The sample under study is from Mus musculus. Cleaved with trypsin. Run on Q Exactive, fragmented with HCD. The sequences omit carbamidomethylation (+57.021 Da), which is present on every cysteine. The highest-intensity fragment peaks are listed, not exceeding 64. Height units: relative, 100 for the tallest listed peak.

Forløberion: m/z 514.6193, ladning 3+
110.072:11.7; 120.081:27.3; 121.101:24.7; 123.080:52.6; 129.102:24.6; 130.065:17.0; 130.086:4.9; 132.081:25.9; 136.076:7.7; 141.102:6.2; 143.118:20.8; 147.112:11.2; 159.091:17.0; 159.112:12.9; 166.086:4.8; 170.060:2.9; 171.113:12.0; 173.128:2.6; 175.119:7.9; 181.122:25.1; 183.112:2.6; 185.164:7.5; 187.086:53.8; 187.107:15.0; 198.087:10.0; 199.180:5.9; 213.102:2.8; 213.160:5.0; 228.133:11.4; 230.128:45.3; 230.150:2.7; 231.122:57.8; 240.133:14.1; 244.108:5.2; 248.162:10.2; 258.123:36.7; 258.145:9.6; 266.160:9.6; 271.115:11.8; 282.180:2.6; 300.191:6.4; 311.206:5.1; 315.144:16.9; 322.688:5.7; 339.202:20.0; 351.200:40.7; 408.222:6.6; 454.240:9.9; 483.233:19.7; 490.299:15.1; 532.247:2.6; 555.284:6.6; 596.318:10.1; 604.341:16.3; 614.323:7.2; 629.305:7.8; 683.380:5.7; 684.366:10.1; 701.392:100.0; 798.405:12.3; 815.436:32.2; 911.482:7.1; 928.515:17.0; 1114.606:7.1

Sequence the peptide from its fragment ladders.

The precursor m/z of 514.6193 at charge 3+ translates to a neutral mass of 1540.836 Da.

y-ion series, C-terminus onward, starting at 19.018 (water plus a proton):
y1 147.112: +128.094 = K
y2 248.162: +101.050 = T
y? 490.299: +242.137 = a gap (could be E + L/I, or K + N, in either order)
y? 604.341: +114.042 = N
y? 701.392: +97.051 = P
y? 815.436: +114.044 = N
y? 928.515: +113.079 = L/I
Intact peptide (MH+) less the final y ion: 613.33 = a stretch that the mass alone does not identify

b series, read from the N-terminus, starting from a proton (1.007):
b2 258.123: +257.116 = a gap (could be A + W, or E + Q, in either order)
b3 315.144: +57.021 = G
b? 614.323: +299.179 = a gap (could be L/I + W, in either order)

Result: {257.116}G{299.179}LNPN{242.137}TK, incomplete where a mass is shown. Each L may be isoleucine.

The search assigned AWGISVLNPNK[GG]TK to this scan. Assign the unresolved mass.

257.116 Da is AW, whose residues add up to 257.116.
299.179 Da is ISV, whose residues add up to 299.185.
242.137 Da is K[GG], whose residues add up to 242.138.
Total: 1540.836 Da calculated, 1540.836 Da from the precursor.

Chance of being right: 99%
Ion assignments:
701.392,y5
230.128,a2
351.200,y5²⁺
258.123,b2
815.436,y6
129.102,y1-H2O
143.118,int(GI-CO)
928.515,y7
159.091,Imm-W
315.144,b3
604.341,y4
490.299,y3
187.107,int(SV)
240.133,int(GIS-H2O)
159.112,int(SV-CO)
798.405,y6-NH3
171.113,int(GI)
228.133,int(LN)
147.112,y1
248.162,y2
684.366,y5-NH3
596.318,b6-H2O
454.240,int(PNK[GG])
258.145,int(GIS)
185.164,int(VL-CO)
614.323,b6
408.222,y6²⁺
555.284,int(PNK[GG]T)
300.191,int(ISV)
683.380,y5-H2O
244.108,int(WG)
213.160,int(VL)
130.086,y1-NH3
230.150,y2-H2O
282.180,int(ISV-H2O)